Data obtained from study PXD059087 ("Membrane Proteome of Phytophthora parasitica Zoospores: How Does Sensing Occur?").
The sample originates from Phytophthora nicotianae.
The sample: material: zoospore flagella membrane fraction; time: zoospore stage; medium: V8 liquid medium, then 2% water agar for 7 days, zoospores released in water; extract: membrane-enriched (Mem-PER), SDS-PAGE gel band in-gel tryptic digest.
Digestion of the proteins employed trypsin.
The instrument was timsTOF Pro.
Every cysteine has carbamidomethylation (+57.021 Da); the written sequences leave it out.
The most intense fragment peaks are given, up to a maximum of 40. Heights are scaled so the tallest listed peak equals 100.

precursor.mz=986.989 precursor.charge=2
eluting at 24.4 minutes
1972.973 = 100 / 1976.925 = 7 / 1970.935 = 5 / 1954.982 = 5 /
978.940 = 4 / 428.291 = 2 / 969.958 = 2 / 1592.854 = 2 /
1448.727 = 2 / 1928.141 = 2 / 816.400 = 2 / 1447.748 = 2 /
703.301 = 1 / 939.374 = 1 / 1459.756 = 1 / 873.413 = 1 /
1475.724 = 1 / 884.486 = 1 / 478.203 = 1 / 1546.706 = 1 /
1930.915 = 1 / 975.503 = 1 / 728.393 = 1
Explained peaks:
m/z 428.291: y4
m/z 728.393: y7 +NDA
m/z 884.486: y9 +GV
m/z 816.400: b8
m/z 1972.973: prec
Match: QLGEVAAM(ox)TGDGVNDAPALK, low
Precursor neutral mass: 1971.963 Da